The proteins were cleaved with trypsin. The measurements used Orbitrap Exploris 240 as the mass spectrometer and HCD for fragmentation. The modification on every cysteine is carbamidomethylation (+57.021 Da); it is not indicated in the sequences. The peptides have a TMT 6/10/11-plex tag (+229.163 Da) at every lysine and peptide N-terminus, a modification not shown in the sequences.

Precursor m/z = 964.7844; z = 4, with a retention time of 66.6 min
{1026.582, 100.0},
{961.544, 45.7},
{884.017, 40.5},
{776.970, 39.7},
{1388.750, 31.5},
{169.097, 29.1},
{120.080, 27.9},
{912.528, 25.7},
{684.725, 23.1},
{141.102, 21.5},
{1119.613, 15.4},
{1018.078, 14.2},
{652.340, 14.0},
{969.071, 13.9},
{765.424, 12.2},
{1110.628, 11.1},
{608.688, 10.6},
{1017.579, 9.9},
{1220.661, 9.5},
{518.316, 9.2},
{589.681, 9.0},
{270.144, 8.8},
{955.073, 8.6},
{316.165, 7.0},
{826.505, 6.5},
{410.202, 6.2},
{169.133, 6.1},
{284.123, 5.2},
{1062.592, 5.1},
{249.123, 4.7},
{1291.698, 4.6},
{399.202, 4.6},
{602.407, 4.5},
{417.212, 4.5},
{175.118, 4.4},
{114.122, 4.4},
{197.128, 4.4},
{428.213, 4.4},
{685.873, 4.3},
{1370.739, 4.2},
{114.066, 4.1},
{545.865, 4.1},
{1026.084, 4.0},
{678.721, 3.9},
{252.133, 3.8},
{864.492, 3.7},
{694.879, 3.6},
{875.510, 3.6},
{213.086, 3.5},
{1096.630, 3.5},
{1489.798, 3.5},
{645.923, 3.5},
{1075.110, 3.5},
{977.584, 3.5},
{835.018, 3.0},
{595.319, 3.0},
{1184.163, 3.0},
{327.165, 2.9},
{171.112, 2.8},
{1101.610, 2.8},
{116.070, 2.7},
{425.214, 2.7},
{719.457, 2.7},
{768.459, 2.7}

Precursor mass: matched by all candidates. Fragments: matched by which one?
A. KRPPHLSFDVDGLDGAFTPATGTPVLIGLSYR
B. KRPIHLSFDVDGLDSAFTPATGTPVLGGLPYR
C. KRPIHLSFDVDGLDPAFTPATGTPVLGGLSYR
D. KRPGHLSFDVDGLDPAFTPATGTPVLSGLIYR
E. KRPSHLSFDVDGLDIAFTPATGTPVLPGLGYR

Best fit: C
Totals of matched b and y ions: 3 for A, 15 for B, 31 for C, 1 for D and 1 for E.

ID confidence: 99%
Identified fragments: 120.08: imm F, 141.10: int PA-CO, 169.10: int PA, 169.13: int PV-CO, 171.11: int GL, 175.12: y1, 197.13: int PV, 213.09: int DP, 249.12: int FT, 252.13: int TPA-H2O, 270.14: int TPA, 284.12: int DPA, 316.17: int PAF, 327.17: int PATG, 417.21: int PAFT, 425.21: y3, 428.21: int PATGT, 518.32: b9+++, 545.87: b5++, 589.68: b11+++, 595.32: y5, 602.41: b6++, 608.69: b12+++, 645.92: b7++, 652.34: y6, 684.73: b14+++, 685.87: y14-H2O++, 694.88: y14++, 719.46: b8++, 765.42: y7, 768.46: b9-NH3++, 776.97: b9++, 826.51: b10++, 864.49: y8, 875.51: b11-NH3++, 884.02: b11++, 912.53: b12++, 961.54: y9, 969.07: b13++, 1017.58: b14-H2O++, 1018.08: b14-NH3++, 1026.58: b14++, 1062.59: y10, 1075.11: b15++, 1101.61: y11-H2O, 1110.63: b16++, 1119.61: y11, 1184.16: b17++, 1220.66: y12, 1291.70: y13, 1370.74: y14-H2O, 1388.75: y14, 1489.80: y15